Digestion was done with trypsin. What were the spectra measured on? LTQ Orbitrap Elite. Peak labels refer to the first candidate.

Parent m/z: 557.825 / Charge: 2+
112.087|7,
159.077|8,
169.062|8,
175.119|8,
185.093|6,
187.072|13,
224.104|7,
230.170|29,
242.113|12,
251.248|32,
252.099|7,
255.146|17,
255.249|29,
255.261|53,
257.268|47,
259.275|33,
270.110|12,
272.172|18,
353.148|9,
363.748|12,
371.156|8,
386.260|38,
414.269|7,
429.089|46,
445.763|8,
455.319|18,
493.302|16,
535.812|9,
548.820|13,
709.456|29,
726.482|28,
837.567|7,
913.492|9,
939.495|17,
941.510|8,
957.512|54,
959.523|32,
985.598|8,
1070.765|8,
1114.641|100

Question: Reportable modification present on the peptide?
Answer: Yes: a TMT 6/10/11-plex tag on K6.

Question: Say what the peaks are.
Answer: 175.12 is y1 +R | 272.17 is y2 +P | 726.48 is y4 +PK(tmt) | 363.75 is y4++ | 414.27 is y5++ +T | 985.60 is y7 +GT | 493.30 is y7++ | 187.07 is b2 +EG | 255.15 is y2-NH3 | 709.46 is y4-NH3 | 169.06 is b2-H2O | 270.11 is b3-H2O | 371.16 is b4-H2O | 159.08 is a2 | 548.82 is parent-H2O++ | 1114.64 is parent | 112.09 is immonium R-NH3 | 230.17 is whole tag

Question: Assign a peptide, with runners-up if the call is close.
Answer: EGTTPK(tmt)PR
Assignment confidence: secure